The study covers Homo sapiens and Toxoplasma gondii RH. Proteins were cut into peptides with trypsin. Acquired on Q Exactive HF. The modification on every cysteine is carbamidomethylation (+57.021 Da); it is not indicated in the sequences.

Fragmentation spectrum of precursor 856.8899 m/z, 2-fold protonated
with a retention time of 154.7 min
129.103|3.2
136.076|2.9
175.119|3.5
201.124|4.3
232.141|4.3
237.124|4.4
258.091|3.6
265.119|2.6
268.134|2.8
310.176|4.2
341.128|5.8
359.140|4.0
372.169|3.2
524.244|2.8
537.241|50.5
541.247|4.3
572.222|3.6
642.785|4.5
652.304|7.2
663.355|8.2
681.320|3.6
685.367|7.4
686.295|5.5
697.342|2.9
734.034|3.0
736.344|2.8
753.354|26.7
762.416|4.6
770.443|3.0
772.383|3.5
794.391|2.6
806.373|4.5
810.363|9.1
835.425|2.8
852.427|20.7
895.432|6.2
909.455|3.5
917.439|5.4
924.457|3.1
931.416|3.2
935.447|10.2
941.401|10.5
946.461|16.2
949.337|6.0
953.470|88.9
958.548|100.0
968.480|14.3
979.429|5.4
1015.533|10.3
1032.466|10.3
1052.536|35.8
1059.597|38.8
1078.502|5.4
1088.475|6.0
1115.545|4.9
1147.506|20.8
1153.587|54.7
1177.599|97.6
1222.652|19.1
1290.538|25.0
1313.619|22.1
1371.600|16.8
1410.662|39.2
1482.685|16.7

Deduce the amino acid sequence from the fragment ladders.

Precursor m/z 856.8899 at 2+ works out to 1711.765 Da neutral mass.

y ladder from the C-terminus, baseline water + proton = 19.018:
y1 175.119: +156.101 = R
y2 232.141: +57.022 = G
y 652.304: +420.163 = a gap, left open
y 753.354: +101.050 = T
y 852.427: +99.073 = V
y 953.470: +101.043 = T
y 1052.536: +99.066 = V
y 1153.587: +101.051 = T
y 1313.619: +160.032 = C(+57.02)
y 1410.662: +97.043 = P
Whole peptide (MH+) minus the last y ion: 302.11 = a gap, left open

So far the sequence reads {302.11}PCTVTVT{420.163}GR, with masses in place of the unread parts.

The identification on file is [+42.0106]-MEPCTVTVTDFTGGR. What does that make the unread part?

[+42.0106]-ME accounts for the 302.11 gap (calc. 302.094).
DFTG accounts for the 420.163 gap (calc. 420.164).
The peptide's calculated mass is 1711.755 Da.

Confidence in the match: 99%
Peak labels: 175.12 = y1 | 232.14 = y2 | 341.13 = int. PCT-H2O | 359.14 = int. PCT | 652.30 = y6 | 753.35 = y7 | 852.43 = y8 | 953.47 = y9 | 1052.54 = y10 | 1153.59 = y11 | 1313.62 = y12 | 1410.66 = y13
Probably co-isolated: SLSDSYTPVVAAAFQR (2+), giving 201.12 = b2 | 663.36 = y6 | 958.55 = y9 | 1059.60 = y10 | 1222.65 = y11